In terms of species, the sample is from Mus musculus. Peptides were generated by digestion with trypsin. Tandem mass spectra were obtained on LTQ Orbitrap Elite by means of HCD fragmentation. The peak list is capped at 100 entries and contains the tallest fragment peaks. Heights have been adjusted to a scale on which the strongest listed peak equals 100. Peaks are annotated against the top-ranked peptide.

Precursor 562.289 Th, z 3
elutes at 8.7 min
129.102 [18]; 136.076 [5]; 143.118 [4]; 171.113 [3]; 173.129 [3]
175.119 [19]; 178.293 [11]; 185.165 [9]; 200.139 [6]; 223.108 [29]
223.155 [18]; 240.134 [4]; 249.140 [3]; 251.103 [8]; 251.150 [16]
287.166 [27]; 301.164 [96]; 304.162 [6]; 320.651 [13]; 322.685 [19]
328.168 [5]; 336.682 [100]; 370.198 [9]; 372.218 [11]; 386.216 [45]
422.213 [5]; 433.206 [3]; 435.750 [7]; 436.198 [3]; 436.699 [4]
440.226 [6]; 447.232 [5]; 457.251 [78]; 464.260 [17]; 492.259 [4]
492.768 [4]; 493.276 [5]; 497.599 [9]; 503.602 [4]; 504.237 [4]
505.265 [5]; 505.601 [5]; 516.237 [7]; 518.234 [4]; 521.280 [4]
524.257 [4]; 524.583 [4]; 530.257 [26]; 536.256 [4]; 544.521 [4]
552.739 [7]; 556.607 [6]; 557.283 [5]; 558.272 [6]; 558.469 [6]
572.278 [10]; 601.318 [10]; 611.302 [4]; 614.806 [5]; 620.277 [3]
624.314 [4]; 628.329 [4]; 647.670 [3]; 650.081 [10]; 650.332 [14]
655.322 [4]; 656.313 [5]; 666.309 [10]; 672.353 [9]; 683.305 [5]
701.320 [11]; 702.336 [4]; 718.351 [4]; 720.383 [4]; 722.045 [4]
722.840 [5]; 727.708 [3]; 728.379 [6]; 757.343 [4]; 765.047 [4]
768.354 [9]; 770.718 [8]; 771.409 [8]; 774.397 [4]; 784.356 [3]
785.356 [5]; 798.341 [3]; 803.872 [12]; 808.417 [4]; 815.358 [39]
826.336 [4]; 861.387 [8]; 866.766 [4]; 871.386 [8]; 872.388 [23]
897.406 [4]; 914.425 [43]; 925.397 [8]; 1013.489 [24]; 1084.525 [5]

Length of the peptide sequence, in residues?
The peptide has 15 residues.

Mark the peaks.
175.119 is y1 | 457.251 is y4 | 572.278 is y5 | 701.320 is y6 | 815.358 is y7 | 914.425 is y8 | 1013.489 is y9 | 1084.525 is y10 | 611.302 is y11^2 | 774.397 is y14^2 | 251.150 is b2 | 464.260 is b4 | 601.318 is b5 | 301.164 is b5^2 | 672.353 is b6 | 336.682 is b6^2 | 386.216 is b7^2 | 435.750 is b8^2 | 492.768 is b9^2 | 557.283 is b10^2 | 614.806 is b11^2 | 440.226 is y4-NH3 | 683.305 is y6-H2O | 798.341 is y7-NH3 | 897.406 is y8-NH3 | 447.232 is b4-NH3 | 655.322 is b6-NH3 | 328.168 is b6-NH3^2 | 223.155 is a2 | 556.607 is p-NH3^3 | 143.118 is int AV-CO | 171.113 is int AV | 422.213 is int VNHA

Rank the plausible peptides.
#1 HIVNHAVVNEDPNAR 0.99